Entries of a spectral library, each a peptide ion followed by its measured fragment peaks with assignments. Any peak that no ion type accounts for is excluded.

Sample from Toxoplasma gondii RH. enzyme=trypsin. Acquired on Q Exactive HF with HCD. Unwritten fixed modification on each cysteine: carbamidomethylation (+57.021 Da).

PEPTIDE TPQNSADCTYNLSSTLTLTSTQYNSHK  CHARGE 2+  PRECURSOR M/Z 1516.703
m/z 266.161 (I=16) y2-H2O
m/z 284.170 (I=19) y2
m/z 309.154 (I=20) b3-H2O
m/z 340.162 (I=30) internal PQN
m/z 371.206 (I=19) y3
m/z 441.210 (I=18) b4
m/z 485.245 (I=25) y4
m/z 648.309 (I=49) y5
m/z 714.304 (I=52) b7
m/z 759.345 (I=20) y6-NH3
m/z 776.367 (I=35) y6
m/z 857.305 (I=20) b8-NH3
m/z 877.413 (I=27) y7
m/z 964.445 (I=65) y8
m/z 1065.507 (I=100) y9
m/z 1178.572 (I=61) y10
m/z 1252.501 (I=28) b11
m/z 1261.629 (I=23) y11-H2O
m/z 1279.624 (I=72) y11
m/z 1365.564 (I=30) b12
m/z 1392.698 (I=38) y12
m/z 1493.762 (I=28) y13
m/z 1580.772 (I=50) y14
m/z 1667.820 (I=92) y15
m/z 1894.925 (I=40) y17
m/z 2159.072 (I=18) y19
m/z 2319.097 (I=26) y20
Confidence in the match: very high

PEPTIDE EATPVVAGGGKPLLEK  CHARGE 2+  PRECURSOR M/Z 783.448
m/z 129.102 (I=17) y1-H2O
m/z 130.086 (I=6) y1-NH3
m/z 147.113 (I=14) y1
m/z 169.134 (I=67) internal PV-CO
m/z 171.113 (I=6) internal VA
m/z 173.092 (I=19) a2
m/z 183.078 (I=9) b2-H2O
m/z 186.124 (I=6) internal GK
m/z 197.129 (I=66) internal PV
m/z 201.088 (I=29) b2
m/z 258.144 (I=8) y2-H2O
m/z 276.156 (I=15) y2
m/z 280.165 (I=12) internal TPV-H2O
m/z 284.125 (I=16) b3-H2O
m/z 296.197 (I=39) internal PVV
m/z 298.176 (I=12) internal TPV
m/z 302.136 (I=7) b3
m/z 367.237 (I=11) internal PVVA
m/z 389.239 (I=9) y3
m/z 480.245 (I=22) b5-H2O
m/z 485.292 (I=10) y10^2
m/z 498.259 (I=11) b5
m/z 534.824 (I=22) y11^2
m/z 579.314 (I=14) b6-H2O
m/z 584.360 (I=10) y12^2
m/z 599.377 (I=64) y5
m/z 632.884 (I=47) y13^2
m/z 841.511 (I=16) y8
m/z 898.538 (I=78) y9
m/z 969.573 (I=100) y10
m/z 1068.645 (I=65) y11
m/z 1167.713 (I=12) y12
m/z 1264.760 (I=32) y13
Confidence in the match: very high

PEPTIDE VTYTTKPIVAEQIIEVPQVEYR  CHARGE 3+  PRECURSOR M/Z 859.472
m/z 183.113 (I=9) b2-H2O
m/z 201.087 (I=7) internal AE
m/z 201.125 (I=18) b2
m/z 226.120 (I=13) internal PQ
m/z 243.136 (I=8) internal IE
m/z 325.188 (I=5) internal VPQ
m/z 329.146 (I=10) internal AEQ
m/z 338.184 (I=10) y2
m/z 346.178 (I=13) b3-H2O
m/z 396.205 (I=9) y6^2
m/z 602.336 (I=7) b11^2
m/z 666.369 (I=11) b12^2
m/z 694.369 (I=9) b6
m/z 774.393 (I=7) b7-NH3
m/z 791.408 (I=100) y6
m/z 890.476 (I=30) y7
m/z 1003.588 (I=11) b9
m/z 1019.515 (I=43) y8
m/z 1074.632 (I=8) b10
m/z 1132.603 (I=65) y9
m/z 1245.702 (I=14) y10
m/z 1331.744 (I=16) b12
Confidence in the match: very high